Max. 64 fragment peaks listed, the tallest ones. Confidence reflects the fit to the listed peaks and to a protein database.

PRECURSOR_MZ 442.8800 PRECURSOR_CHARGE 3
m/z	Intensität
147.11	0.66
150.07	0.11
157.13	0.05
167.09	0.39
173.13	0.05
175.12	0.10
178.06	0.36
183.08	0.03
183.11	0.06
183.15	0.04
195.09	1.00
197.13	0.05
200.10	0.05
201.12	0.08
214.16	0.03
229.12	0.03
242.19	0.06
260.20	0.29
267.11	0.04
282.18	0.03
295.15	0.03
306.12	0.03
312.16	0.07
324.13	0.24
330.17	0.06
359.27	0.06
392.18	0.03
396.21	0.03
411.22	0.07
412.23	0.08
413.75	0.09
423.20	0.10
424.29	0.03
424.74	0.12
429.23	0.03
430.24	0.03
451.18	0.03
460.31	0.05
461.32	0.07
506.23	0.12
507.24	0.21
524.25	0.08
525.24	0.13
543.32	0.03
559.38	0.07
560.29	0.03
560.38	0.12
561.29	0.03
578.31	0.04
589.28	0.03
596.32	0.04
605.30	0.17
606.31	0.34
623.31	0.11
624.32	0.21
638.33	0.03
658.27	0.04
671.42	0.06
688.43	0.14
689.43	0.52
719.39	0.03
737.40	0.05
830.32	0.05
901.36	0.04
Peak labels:
175.12: y1+
392.18: y3+
658.27: y5+
830.32: y7+
901.36: y8+
451.18: y8++
157.13: a2+
Matches: {"LAQIAGDHEC[Carbamidomethyl]GR": "highly likely, 90%"}
Elemental formula: C53H87N19O19S
Precursor mass error: +2.7 ppm
Share of listed intensity explained: 4%
Backbone bonds with an ion: 5 of 11
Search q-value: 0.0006
Precursor neutral mass: 1325.618 Da
Order taken from the database: L1-I4, G6-D7, H8-E9, C10-G11
Probably co-isolated: GHEVTVLK, 2+, precursor 441.76. Ions: y1+ 147.11, b2+ 195.09, y2+ 260.20, b3+ 324.13, y3+ 359.27, y4+ 460.31, b5+ 524.25, y5+ 559.38, b6+ 623.31, y6+ 688.43

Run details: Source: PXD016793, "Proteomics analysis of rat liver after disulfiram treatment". Species of origin: Rattus norvegicus. Sample details: strain: Sprague-Dawley; material: liver; treatment: none (standard diet alone); dose: 0 mg/kg body weight; medium: standard diet; time: 12 weeks. Cleavage enzyme: trypsin. Instrument used: Q Exactive. Fragmentation used: HCD.